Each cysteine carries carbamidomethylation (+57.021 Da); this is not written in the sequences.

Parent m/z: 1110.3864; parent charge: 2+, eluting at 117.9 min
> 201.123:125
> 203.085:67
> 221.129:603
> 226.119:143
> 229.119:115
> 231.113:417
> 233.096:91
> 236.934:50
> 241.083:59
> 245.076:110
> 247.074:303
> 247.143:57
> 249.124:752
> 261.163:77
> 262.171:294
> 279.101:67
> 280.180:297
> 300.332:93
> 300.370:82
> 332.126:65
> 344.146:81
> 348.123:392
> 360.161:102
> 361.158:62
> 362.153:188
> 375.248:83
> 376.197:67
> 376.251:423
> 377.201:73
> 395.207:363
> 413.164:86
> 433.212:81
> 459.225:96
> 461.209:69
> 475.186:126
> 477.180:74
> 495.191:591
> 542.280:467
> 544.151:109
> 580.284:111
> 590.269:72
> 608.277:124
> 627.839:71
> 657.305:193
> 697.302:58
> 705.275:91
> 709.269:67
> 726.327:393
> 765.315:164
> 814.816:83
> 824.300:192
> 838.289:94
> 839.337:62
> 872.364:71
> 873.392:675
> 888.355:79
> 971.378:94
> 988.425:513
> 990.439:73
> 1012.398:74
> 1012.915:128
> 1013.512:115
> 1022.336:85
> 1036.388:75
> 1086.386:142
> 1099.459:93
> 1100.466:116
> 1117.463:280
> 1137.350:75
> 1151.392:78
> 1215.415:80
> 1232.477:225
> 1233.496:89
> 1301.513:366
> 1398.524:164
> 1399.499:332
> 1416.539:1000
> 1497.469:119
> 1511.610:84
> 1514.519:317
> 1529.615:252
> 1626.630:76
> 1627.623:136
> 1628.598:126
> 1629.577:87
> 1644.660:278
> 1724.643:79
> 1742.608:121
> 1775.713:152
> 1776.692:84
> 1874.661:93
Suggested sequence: FTMDLDS(ph)DEDFS(ph)DFDEK(+4)
Confidence: 99%
Mods: phosphorylation on S7, phosphorylation on S12 and a SILAC label on K17
Precursor error: +3.0 ppm
Share of listed intensity explained: 60%
Bond coverage: 11 of 16
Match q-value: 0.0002
Neutral mass: 2218.758 Da
What each peak is: 249.124 -> b2 | 873.392 -> y7-H3PO4 | 221.129 -> a2 | 495.191 -> b4 | 988.425 -> y8-H3PO4 | 542.280 -> y4 | 231.113 -> b2-H2O | 726.327 -> y6-H3PO4 | 348.123 -> int TMD | 395.207 -> y3 | 1399.499 -> y11-H3PO4 | 1514.519 -> y12-H3PO4 | 247.074 -> int MD | 280.180 -> y2 | 262.171 -> y2-H2O | 1117.463 -> y9-H3PO4 | 1232.477 -> y10-H3PO4 | 657.305 -> y5 | 824.300 -> y6 | 362.153 -> b3-H2O | 1086.386 -> y8 | 1627.623 -> y13-H3PO4 | 475.186 -> int MDLD | 201.123 -> int DL-CO | 608.277 -> b5 | 1742.608 -> y14-H3PO4 | 1497.469 -> y11 | 229.119 -> int DL | 580.284 -> a5 | 245.076 -> int DE | 360.161 -> int MDL | 971.378 -> y7 | 233.096 -> int TM | 344.146 -> int DLD | 1036.388 -> b9-H3PO4 | 477.180 -> b4-H2O | 377.201 -> y3-H2O | 590.269 -> b5-H2O | 461.209 -> int TMDL

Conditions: The sample comes from Homo sapiens. SDS/TCEP lysis, SP3 digestion with Lys-C/trypsin, TiO2 then Fe-NTA phosphopeptide enrichment, high-pH C18 fractionation into 12 concatenated fractions; SILAC (light/medium/heavy) analysed on Q Exactive HF-X. The sample: strain: Jurkat (CD22BBz CAR clone) co-incubated with NALM6; material: cells; time: 15 min co-incubation; extract: phosphopeptides (TiO2 and Fe-NTA enrichment); fraction: high pH fraction 6. Cleaved with trypsin. Which instrument and fragmentation? Q Exactive HF-X and HCD.